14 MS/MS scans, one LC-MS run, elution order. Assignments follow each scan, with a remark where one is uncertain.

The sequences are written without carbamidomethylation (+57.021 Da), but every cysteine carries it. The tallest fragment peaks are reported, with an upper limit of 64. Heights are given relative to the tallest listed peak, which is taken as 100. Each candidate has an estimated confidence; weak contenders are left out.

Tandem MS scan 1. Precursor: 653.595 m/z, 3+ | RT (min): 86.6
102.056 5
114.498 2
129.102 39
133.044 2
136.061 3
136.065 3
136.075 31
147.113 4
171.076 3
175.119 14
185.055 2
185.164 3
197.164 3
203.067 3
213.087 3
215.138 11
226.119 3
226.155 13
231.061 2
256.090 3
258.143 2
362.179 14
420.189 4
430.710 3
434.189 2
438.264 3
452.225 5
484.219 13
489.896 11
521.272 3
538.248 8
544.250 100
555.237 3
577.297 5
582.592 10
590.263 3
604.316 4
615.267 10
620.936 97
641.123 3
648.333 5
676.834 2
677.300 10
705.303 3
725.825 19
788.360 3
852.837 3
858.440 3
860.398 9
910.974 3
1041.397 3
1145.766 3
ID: LEDNDSAAS[+79.9663]DPDAETTAR isolated at M+1 [45%]; LEDNDS[+79.9663]AASDPDAETTAR isolated at M+1 [10%]; DDYPS[+79.9663]RGYSDRDGYGR [5%]; another sequence or form [40%]
Measured neutral mass: 1957.763 Da (M+1 peak)
Matched peaks for the first candidate: 175.119 -> y(1), 215.138 -> a(2), 860.398 -> y(8), 102.056 -> immonium E, 648.333 -> y(6), 577.297 -> y(5), 430.710 -> y(8)^2

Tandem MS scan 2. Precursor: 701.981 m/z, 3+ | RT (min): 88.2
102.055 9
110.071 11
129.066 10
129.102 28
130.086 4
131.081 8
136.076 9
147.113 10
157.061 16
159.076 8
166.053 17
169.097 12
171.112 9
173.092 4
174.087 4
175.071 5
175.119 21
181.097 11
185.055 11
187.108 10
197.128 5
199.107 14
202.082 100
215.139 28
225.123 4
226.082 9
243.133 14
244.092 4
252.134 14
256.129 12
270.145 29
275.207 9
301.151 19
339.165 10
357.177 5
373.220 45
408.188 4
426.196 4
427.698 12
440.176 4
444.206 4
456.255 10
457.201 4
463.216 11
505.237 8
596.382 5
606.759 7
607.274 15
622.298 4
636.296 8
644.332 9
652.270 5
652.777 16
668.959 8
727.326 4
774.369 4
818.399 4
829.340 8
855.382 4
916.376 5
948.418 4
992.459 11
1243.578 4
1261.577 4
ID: SNVSSPATPTASSSSSTT[+79.9663]PTR isolated at M+1 [90%]; SNVSSPATPTASSSSS[+79.9663]TTPTR isolated at M+1 [5%]
Localization is not certain.
Protein's organism: Homo sapiens
Measured neutral mass: 2102.921 Da (M+1 peak)
Stretches of unproven order: S1-N2, S4-S13, S15-T18, P19-T20
Matched peaks for the first candidate: 202.082 -> b(2), 373.220 -> y(3), 270.145 -> internal PAT, 175.119 -> y(1), 301.151 -> b(3), 252.134 -> internal PAT-H2O, 256.129 -> internal SPA, 185.055 -> b(2)-NH3, 992.459 -> y(10)-H3PO4, 456.255 -> y(4)-H3PO4, 644.332 -> y(6)-H3PO4, 829.340 -> y(7), 357.177 -> internal SPAT, 916.376 -> y(8), 457.201 -> b(5)-H2O, 818.399 -> y(8)-H3PO4, 444.206 -> internal PTASS, 174.087 -> a(2), 727.326 -> b(8)-NH3

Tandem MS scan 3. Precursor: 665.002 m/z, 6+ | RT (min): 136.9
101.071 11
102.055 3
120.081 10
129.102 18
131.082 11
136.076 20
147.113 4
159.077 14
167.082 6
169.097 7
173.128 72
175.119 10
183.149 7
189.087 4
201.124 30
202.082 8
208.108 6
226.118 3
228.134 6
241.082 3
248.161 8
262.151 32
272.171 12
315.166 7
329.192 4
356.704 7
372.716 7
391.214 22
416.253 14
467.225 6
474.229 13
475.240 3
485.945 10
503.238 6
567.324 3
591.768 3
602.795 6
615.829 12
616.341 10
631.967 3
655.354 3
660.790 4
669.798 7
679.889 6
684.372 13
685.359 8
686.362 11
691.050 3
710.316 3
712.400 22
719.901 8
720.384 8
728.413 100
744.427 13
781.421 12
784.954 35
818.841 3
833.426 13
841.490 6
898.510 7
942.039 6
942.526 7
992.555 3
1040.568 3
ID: NLSM[+15.9949]PLELICSDEHMQGSGSLAQAVIREVRAQWSR [10%]; LGLIEWLEN[+0.9840]TVTLKDLLLNT[+79.9663]MSQEEKAAYLSDPR [5%]; LGLIEWLENTVTLKDLLLNTMSQEEKAAY[+79.9663]LSDPR isolated at M+1 [5%]; LGLIEWLENTVTLKDLLLN[+0.9840]T[+79.9663]MSQEEKAAYLSDPR [5%]; another sequence or form [75%]
Measured neutral mass: 3983.968 Da
Matched peaks for the first candidate: 262.151 -> y(2), 101.071 -> immonium Q, 175.119 -> y(1), 315.166 -> b(3), 228.134 -> b(2), 102.055 -> immonium E

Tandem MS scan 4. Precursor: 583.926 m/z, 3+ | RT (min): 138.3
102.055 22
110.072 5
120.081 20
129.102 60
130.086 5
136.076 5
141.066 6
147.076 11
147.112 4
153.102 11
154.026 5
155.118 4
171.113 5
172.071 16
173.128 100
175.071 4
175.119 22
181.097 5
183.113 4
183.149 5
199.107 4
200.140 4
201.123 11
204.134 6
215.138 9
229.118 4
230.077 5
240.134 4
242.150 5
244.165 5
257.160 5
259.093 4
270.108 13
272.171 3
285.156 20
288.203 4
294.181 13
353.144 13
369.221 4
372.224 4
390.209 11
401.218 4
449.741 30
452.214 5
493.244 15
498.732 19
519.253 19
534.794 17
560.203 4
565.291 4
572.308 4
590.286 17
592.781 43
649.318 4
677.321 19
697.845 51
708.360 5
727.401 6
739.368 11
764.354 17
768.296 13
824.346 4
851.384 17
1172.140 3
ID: TTNVRQTY[+79.9663]DDGAATR isolated at M+1 [40%]; TTNVRQT[+79.9663]YDDGAATR isolated at M+1 [5%]; another sequence or form [55%]
Localization is not certain.
Measured neutral mass: 1748.756 Da (M+1 peak)
Matched peaks for the first candidate: 175.119 -> y(1), 590.286 -> y(6), 136.076 -> immonium Y, 824.346 -> y(14)^2, 401.218 -> b(7)^2, 572.308 -> b(5)

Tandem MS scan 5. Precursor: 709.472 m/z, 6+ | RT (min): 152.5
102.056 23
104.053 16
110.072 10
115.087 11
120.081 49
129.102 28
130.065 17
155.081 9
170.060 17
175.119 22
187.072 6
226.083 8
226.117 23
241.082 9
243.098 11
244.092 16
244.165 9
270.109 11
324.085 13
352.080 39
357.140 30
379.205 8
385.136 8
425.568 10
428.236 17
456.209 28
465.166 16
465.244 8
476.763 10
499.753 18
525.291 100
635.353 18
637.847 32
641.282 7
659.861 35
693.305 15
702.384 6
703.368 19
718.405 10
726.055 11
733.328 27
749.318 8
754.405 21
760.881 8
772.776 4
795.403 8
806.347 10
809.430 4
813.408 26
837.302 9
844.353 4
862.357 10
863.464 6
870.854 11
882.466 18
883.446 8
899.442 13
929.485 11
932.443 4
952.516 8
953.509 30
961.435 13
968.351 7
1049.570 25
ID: GSGEKPVSAPGDDTES[+79.9663]LHS[+79.9663]QGEEEFDMPQPPHGHVLHR isolated at M+1 [20%]; GSGEKPVSAPGDDT[+79.9663]ESLHS[+79.9663]QGEEEFDMPQPPHGHVLHR isolated at M+1 [15%]; GSGEKPVSAPGDDT[+79.9663]ES[+79.9663]LHSQGEEEFDMPQPPHGHVLHR isolated at M+1 [10%]; another sequence or form [55%]
Localization is not certain.
Measured neutral mass: 4250.788 Da (M+1 peak)
Matched peaks for the first candidate: 525.291 -> y(9)^2, 120.081 -> immonium F, 637.847 -> y(11)^2, 813.408 -> b(9), 1049.570 -> y(9), 102.056 -> immonium E, 226.117 -> internal APG, 175.119 -> y(1), 703.368 -> y(12)^2, 428.236 -> y(7)^2, 104.053 -> immonium M, 270.109 -> internal PGD, 110.072 -> immonium H, 425.568 -> y(11)^3, 476.763 -> y(8)^2, 718.405 -> y(6), 952.516 -> y(8), 760.881 -> y(13)^2, 385.136 -> internal PGDD, 795.403 -> b(9)-H2O, 641.282 -> b(14)-NH3^2

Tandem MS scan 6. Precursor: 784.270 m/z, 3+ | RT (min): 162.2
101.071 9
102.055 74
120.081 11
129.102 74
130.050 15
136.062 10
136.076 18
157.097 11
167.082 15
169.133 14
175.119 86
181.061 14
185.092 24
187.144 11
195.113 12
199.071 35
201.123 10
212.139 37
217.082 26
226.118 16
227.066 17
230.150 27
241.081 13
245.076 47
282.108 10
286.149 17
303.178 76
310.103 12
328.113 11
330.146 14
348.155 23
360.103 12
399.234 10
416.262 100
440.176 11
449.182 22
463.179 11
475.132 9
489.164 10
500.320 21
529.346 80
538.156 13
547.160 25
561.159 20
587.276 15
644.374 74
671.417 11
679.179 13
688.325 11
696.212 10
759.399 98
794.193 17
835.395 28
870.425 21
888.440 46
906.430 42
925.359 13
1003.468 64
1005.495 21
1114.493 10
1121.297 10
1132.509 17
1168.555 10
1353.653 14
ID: KTS[+79.9663]S[+79.9663]DDES[+79.9663]EEDEDDLLQR [80%]; KT[+79.9663]S[+79.9663]SDDES[+79.9663]EEDEDDLLQR [10%]; KT[+79.9663]SS[+79.9663]DDES[+79.9663]EEDEDDLLQR [5%]
Localization is not certain.
Protein's organism: Homo sapiens
Measured neutral mass: 2349.788 Da
Matched peaks for the first candidate: 416.262 -> y(3), 759.399 -> y(6), 175.119 -> y(1), 529.346 -> y(4), 303.178 -> y(2), 102.055 -> immonium E, 644.374 -> y(5), 1003.468 -> y(8), 245.076 -> internal DE, 888.440 -> y(7), 212.139 -> b(2)-H2O, 230.150 -> b(2), 217.082 -> internal DE-CO, 870.425 -> y(7)-H2O, 561.159 -> b(9)-H3PO4^2, 1132.509 -> y(9), 286.149 -> y(2)-NH3, 227.066 -> internal DE-H2O, 794.193 -> b(6), 679.179 -> b(5), 360.103 -> internal DDE, 399.234 -> y(3)-NH3, 1121.297 -> b(9)-H3PO4, 1114.493 -> y(9)-H2O, 475.132 -> internal DEDD, 101.071 -> immonium Q

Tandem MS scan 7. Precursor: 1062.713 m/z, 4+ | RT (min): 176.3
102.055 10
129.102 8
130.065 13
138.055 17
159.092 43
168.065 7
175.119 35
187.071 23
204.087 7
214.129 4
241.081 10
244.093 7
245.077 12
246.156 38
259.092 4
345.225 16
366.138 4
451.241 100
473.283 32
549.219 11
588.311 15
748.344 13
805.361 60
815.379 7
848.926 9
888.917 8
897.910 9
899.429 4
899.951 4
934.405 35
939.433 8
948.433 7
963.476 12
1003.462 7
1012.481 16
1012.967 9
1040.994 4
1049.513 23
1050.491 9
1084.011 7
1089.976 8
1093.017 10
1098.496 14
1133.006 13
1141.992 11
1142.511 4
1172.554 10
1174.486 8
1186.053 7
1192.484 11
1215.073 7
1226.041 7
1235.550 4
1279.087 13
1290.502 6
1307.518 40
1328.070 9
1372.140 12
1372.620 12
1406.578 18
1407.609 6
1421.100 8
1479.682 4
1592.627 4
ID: RGPGT[+79.9663]PGPVARPSYSSFTQGDSWGEGEVDEEEGCDQVAR isolated at M+1 [95%]
Protein's organism: Homo sapiens
Measured neutral mass: 4246.823 Da (M+1 peak)
Stretches of unproven order: R1-G2, P3-T5, P6-V9, A10-F17, W23-E25, G26-E27
Matched peaks: 451.241 -> b(5)-H3PO4, 805.361 -> y(7), 159.092 -> immonium W, 1307.518 -> y(11), 246.156 -> y(2), 175.119 -> y(1), 934.405 -> y(8), 473.283 -> y(4), 187.071 -> internal GE, 1049.513 -> b(21)-H3PO4^2, 1406.578 -> y(12), 345.225 -> y(3), 1012.481 -> b(19)^2, 588.311 -> y(5), 1098.496 -> b(21)^2, 1133.006 -> b(22)-H2O^2, 1279.087 -> b(25)-H3PO4^2, 748.344 -> y(6), 1372.140 -> b(27)-H3PO4^2, 245.077 -> internal DE, 963.476 -> b(19)-H3PO4^2, 1192.484 -> y(10), 549.219 -> b(5), 1141.992 -> b(22)^2, 241.081 -> internal EE-H2O, 1093.017 -> b(22)-H3PO4^2, 102.055 -> immonium E, 848.926 -> b(17)-H3PO4^2, 897.910 -> b(17)^2, 1328.070 -> b(25)^2, 1089.976 -> b(21)-NH3^2, 1421.100 -> b(27)^2, 939.433 -> b(18)-H2O^2, 1174.486 -> y(10)-H2O, 888.917 -> b(17)-H2O^2, 1003.462 -> b(19)-H2O^2, 244.093 -> internal DQ, 815.379 -> b(16)-H2O^2, 1186.053 -> b(23)-H3PO4^2, 1226.041 -> b(23)-H2O^2, 948.433 -> b(18)^2, 1290.502 -> y(11)-NH3, 259.092 -> internal EE, 1040.994 -> b(20)^2, 1592.627 -> y(14), 899.429 -> b(9), 214.129 -> b(2)

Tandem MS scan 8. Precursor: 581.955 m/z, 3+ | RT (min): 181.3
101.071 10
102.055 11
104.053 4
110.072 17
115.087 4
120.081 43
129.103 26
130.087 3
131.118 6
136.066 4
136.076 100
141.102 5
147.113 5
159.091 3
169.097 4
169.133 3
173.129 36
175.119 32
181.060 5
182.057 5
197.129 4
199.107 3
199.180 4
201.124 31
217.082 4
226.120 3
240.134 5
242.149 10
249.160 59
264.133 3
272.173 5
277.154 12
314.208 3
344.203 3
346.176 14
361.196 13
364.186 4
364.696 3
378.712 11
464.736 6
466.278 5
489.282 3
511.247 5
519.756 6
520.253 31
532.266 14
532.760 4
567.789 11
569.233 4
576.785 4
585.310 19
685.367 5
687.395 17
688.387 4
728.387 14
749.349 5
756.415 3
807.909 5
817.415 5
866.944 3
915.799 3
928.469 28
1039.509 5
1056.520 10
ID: RRLADSGDGAGPSPEEK isolated at M+2 [45%]; another sequence or form [55%]
Measured neutral mass: 1742.843 Da (M+2 peak)
Matched peaks: 520.253 -> b(11)-NH3^2, 928.469 -> b(9), 129.103 -> y(1)-H2O, 378.712 -> b(7)^2, 102.055 -> immonium E, 1056.520 -> b(11), 464.736 -> b(9)^2, 519.756 -> b(11)-H2O^2, 147.113 -> y(1), 1039.509 -> b(11)-NH3, 756.415 -> b(7), 130.087 -> y(1)-NH3

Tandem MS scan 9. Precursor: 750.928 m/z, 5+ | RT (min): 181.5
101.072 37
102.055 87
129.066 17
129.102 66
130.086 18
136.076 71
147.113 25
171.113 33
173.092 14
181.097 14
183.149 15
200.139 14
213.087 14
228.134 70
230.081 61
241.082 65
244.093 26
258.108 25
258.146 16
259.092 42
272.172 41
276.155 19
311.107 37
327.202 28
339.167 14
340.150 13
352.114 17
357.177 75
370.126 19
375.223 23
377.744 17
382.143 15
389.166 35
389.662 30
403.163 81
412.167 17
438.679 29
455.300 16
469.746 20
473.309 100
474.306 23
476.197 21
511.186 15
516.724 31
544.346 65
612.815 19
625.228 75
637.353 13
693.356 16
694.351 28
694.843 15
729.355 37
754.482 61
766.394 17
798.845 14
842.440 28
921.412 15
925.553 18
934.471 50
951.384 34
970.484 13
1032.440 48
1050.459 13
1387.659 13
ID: YM[+15.9949]AENPTAGVVQEEEEDNLEYDS[+79.9663]DGNPIAPTKK isolated at M+1 [90%]
Protein's organism: Homo sapiens
Measured neutral mass: 3749.604 Da (M+1 peak)
Stretches of unproven order: Y1-M2, P6-G9, V11-D17, N18-D24, G25-N26, P27-I28, P30-K32
Matched peaks: 473.309 -> y(4), 102.055 -> immonium E, 625.228 -> b(5), 357.177 -> internal VQE, 136.076 -> immonium Y, 228.134 -> internal AGV, 129.102 -> y(1)-H2O, 544.346 -> y(5), 754.482 -> y(7), 1032.440 -> b(10)-H2O, 311.107 -> b(2), 101.072 -> immonium Q, 951.384 -> b(9), 327.202 -> internal VVQ, 694.351 -> y(13)-H3PO4^2, 147.113 -> y(1), 612.815 -> y(12)-H3PO4^2, 925.553 -> y(9), 130.086 -> y(1)-NH3, 377.744 -> y(7)^2, 455.300 -> y(4)-H2O, 511.186 -> b(4), 921.412 -> y(16)^2, 382.143 -> b(3), 339.167 -> internal VQE-H2O, 798.845 -> y(14)-H2O^2, 1050.459 -> b(10)

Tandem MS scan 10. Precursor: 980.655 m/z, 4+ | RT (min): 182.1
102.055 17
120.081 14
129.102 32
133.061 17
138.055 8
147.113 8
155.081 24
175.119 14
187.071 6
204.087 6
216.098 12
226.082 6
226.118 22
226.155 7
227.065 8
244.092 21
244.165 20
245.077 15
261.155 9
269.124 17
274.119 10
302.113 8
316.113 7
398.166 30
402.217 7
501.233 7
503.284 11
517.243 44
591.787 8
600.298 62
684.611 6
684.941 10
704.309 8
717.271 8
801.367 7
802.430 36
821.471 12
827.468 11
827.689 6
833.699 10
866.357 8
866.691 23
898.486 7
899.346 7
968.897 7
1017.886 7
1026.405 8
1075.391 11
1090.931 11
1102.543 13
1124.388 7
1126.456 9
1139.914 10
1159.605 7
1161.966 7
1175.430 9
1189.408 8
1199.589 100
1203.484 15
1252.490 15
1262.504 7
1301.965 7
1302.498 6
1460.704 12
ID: KLCDPFGSCDARFS[+79.9663]DS[+79.9663]EDEAATVPGNEPTTASTPK isolated at M+2 [55%]; KLCDPFGS[+79.9663]CDARFS[+79.9663]DSEDEAATVPGNEPTTASTPK isolated at M+2 [20%]; KLCDPFGS[+79.9663]CDARFSDS[+79.9663]EDEAATVPGNEPTTASTPK isolated at M+2 [15%]
Localization is not certain.
Protein's organism: Homo sapiens
Measured neutral mass: 3918.591 Da (M+2 peak)
Matched peaks for the first candidate: 1199.589 -> y(12), 600.298 -> y(12)^2, 517.243 -> b(4), 802.430 -> y(8), 129.102 -> y(1)-H2O, 398.166 -> internal PGNE, 155.081 -> internal PG, 244.092 -> internal NE, 244.165 -> y(2), 102.055 -> immonium E, 269.124 -> internal PGN, 245.077 -> internal ED, 120.081 -> immonium F, 1102.543 -> y(11), 216.098 -> internal NE-CO, 503.284 -> y(5), 1139.914 -> b(19)-H3PO4^2, 274.119 -> internal LC, 227.065 -> internal ED-H2O, 704.309 -> b(12)^2, 147.113 -> y(1), 591.787 -> y(12)-NH3^2, 402.217 -> b(3), 1124.388 -> b(18)^2, 1301.965 -> b(22)-NH3^2, 316.113 -> internal DEA, 226.155 -> y(2)-H2O, 801.367 -> b(7)-NH3, 1017.886 -> b(17)-H3PO4^2, 226.082 -> internal NE-H2O, 187.071 -> internal DA

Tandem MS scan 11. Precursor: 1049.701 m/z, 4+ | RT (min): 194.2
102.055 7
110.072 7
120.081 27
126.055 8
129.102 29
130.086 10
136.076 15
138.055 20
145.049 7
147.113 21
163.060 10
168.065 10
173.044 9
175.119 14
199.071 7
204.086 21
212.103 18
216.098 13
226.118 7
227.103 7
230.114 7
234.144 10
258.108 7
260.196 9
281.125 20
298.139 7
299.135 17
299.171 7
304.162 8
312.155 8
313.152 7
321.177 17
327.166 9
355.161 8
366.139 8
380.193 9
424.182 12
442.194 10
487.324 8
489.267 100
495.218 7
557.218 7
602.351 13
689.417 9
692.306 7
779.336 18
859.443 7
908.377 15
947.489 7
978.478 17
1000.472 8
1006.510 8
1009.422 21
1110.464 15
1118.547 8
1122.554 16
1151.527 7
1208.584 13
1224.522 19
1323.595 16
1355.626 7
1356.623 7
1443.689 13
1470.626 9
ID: QPSQADTGGDDS[+79.9663]DEDYEKVPLPNSVFVNTTESCEVER isolated at M+1 [35%]; QPSQADTGGDDSDEDYEKVPLPNS[+79.9663]VFVNTTESCEVER isolated at M+1 [30%]; QPSQADT[+79.9663]GGDDSDEDYEKVPLPNSVFVNTTESCEVER isolated at M+1 [20%]; QPSQADTGGDDSDEDY[+79.9663]EKVPLPNSVFVNTTESCEVER isolated at M+1 [5%]; another sequence or form [10%]
Localization is not certain.
Protein's organism: Homo sapiens
Measured neutral mass: 4194.775 Da (M+1 peak)
Matched peaks for the first candidate: 120.081 -> immonium F, 1009.422 -> y(8), 281.125 -> internal PNS-H2O, 1224.522 -> y(10), 779.336 -> y(6), 299.135 -> internal PNS, 1323.595 -> y(11), 908.377 -> y(7), 1110.464 -> y(9), 136.076 -> immonium Y, 175.119 -> y(1), 1208.584 -> y(21)-H2O^2, 216.098 -> internal TGG, 424.182 -> b(4)-NH3, 1470.626 -> y(12), 304.162 -> y(2), 1356.623 -> y(23)^2, 692.306 -> y(5), 495.218 -> b(5)-NH3, 313.152 -> b(3), 102.055 -> immonium E, 226.118 -> b(2)

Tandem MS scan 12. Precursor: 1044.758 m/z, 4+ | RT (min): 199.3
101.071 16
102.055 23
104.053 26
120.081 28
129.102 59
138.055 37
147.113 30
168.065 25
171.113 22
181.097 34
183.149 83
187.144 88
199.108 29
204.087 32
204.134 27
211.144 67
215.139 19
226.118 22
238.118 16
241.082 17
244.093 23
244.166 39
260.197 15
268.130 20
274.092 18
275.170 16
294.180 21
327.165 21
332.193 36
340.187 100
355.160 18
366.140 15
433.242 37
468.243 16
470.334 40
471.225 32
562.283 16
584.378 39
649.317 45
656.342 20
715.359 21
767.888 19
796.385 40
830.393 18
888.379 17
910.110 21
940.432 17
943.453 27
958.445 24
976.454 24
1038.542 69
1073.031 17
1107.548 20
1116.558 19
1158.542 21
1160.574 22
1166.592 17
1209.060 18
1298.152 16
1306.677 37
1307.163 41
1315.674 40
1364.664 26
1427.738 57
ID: SSSPTSSLTQPIEMPTLSSS[+79.9663]PTEERPTVGPGQQDNPLLK isolated at M+2 [70%]; SSSPTSSLTQPIEMPTLSS[+79.9663]SPTEERPTVGPGQQDNPLLK isolated at M+2 [10%]; SSSPTSSLTQPIEMPTLS[+79.9663]SSPTEERPTVGPGQQDNPLLK isolated at M+2 [5%]; another sequence or form [15%]
Localization is not certain.
Protein's organism: Homo sapiens
Measured neutral mass: 4175.003 Da (M+2 peak)
Matched peaks for the first candidate: 340.187 -> internal PIE, 187.144 -> y(3)^2, 1038.542 -> y(19)^2, 129.102 -> y(1)-H2O, 1315.674 -> y(25)-H3PO4^2, 470.334 -> y(4), 584.378 -> y(5), 471.225 -> internal PIEM, 147.113 -> y(1), 104.053 -> immonium M, 1364.664 -> y(25)^2, 958.445 -> b(10)-H2O, 976.454 -> b(10), 244.093 -> b(3)-H2O, 102.055 -> immonium E, 327.165 -> internal TQP, 910.110 -> y(25)^3, 1116.558 -> y(21)-H3PO4^2, 830.393 -> b(9)-H2O, 101.071 -> immonium Q, 468.243 -> internal QPIE, 260.197 -> y(2)

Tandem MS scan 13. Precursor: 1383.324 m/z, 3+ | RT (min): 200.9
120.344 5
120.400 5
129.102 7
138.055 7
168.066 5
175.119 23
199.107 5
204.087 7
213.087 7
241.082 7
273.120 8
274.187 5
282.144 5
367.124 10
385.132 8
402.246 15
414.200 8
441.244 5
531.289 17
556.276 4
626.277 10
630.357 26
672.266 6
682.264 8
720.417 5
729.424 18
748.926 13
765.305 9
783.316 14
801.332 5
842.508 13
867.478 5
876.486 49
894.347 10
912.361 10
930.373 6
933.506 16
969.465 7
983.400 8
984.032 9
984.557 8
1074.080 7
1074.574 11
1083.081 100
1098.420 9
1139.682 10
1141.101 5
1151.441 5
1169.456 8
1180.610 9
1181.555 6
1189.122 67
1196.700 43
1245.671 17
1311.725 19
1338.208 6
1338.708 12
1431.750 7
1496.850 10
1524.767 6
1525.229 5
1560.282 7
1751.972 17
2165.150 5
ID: EEGSLS[+79.9663]DTEADAVSGQ[+0.9840]LPDPTTNPSAGKDGPSLLVVEQVR isolated at M+1 [25%]; EEGSLS[+79.9663]DTEADAVSGQLPDPTTNPSAGKDGPSLLVVEQVR isolated at M+2 [25%]; EEGS[+79.9663]LSDTEADAVSGQLPDPTTNPSAGKDGPSLLVVEQVR isolated at M+2 [20%]; EEGSLSDTEADAVS[+79.9663]GQLPDPTTNPSAGKDGPSLLVVEQVR isolated at M+2 [15%]; another sequence or form [15%]
Protein's organism: Homo sapiens
Measured neutral mass: 4146.950 Da (M+1 peak)
Matched peaks for the first candidate: 1083.081 -> y(21)^2, 1189.122 -> y(23)^2, 876.486 -> y(17)^2, 1196.700 -> y(11), 630.357 -> y(5), 175.119 -> y(1), 1311.725 -> y(12), 729.424 -> y(6), 1245.671 -> y(24)^2, 1751.972 -> y(17), 531.289 -> y(4), 933.506 -> y(18)^2, 402.246 -> y(3), 842.508 -> y(7), 748.926 -> y(14)^2, 1338.708 -> y(26)^2, 1074.574 -> y(21)-NH3^2, 1496.850 -> y(14), 1139.682 -> y(10), 626.277 -> internal PDPTTN, 1180.610 -> y(23)-NH3^2, 984.032 -> y(19)^2, 414.200 -> internal PTTN, 385.132 -> b(4)-H2O, 213.087 -> internal PD, 1560.282 -> y(31)^2, 1431.750 -> y(28)^2, 1074.080 -> y(21)-H2O^2, 241.082 -> b(2)-H2O, 930.373 -> b(9)-H3PO4, 1524.767 -> y(30)^2, 274.187 -> y(2), 2165.150 -> y(21), 441.244 -> internal PSAGK, 801.332 -> b(8)-H3PO4, 720.417 -> y(13)^2, 199.107 -> internal PT, 867.478 -> y(17)-H2O^2, 556.276 -> internal PSAGKD

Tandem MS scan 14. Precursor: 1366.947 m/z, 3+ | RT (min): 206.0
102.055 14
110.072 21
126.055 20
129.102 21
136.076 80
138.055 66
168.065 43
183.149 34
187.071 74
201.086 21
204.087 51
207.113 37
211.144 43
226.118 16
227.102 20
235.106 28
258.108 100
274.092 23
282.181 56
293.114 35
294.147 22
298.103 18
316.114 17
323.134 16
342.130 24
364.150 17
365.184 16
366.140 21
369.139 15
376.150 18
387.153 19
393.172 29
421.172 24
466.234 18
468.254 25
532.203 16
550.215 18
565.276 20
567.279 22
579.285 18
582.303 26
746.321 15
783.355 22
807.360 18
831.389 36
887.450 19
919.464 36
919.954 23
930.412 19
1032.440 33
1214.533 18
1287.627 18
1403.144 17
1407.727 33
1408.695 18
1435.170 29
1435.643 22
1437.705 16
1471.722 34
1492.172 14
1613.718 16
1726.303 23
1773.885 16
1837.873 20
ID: GEAYEPLAWNPEES[+79.9663]TGGPHSAPPTAPSPFLFSETTAM[+15.9949]K isolated at M+1 [40%]; GEAYEPLAWNPEESTGGPHS[+79.9663]APPTAPSPFLFSETTAM[+15.9949]K isolated at M+1 [25%]; GEAYEPLAWNPEEST[+79.9663]GGPHSAPPTAPSPFLFSETTAM[+15.9949]K isolated at M+1 [20%]; another sequence or form [15%]
Localization is not certain.
Protein's organism: Homo sapiens
Measured neutral mass: 4097.819 Da (M+1 peak)
Matched peaks for the first candidate: 258.108 -> b(3), 136.076 -> immonium Y, 187.071 -> b(2), 282.181 -> internal PLA, 919.464 -> y(17)^2, 831.389 -> b(8), 1471.722 -> y(13), 1435.170 -> y(28)-H3PO4^2, 582.303 -> internal PLAWN, 421.172 -> b(4), 1726.303 -> y(32)^2, 567.279 -> y(5), 294.147 -> y(2), 1435.643 -> y(27)^2, 783.355 -> y(7), 110.072 -> immonium H, 129.102 -> y(1)-H2O, 1837.873 -> y(17), 887.450 -> y(17)-CH4SO^2, 930.412 -> y(8), 466.234 -> y(4), 1287.627 -> y(11), 550.215 -> b(5), 364.150 -> internal EAY, 365.184 -> y(3), 532.203 -> b(5)-H2O, 1492.172 -> y(29)-H3PO4^2, 102.055 -> immonium E

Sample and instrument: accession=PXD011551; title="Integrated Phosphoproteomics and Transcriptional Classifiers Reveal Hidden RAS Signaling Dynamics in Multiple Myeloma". Sample source (organism): Homo sapiens. Phosphoproteomics of human multiple myeloma cell lines to study RAS-related signaling. Here two lines, MM.1S and AMO-1, are profiled in three biological replicates each, label-free. The sample: health: multiple myeloma; strain: AMO-1; extract: phosphopeptide enrichment (Fe3+-IMAC). The protein sample was treated with trypsin for digestion. Spectra were recorded on Q Exactive Plus using HCD fragmentation.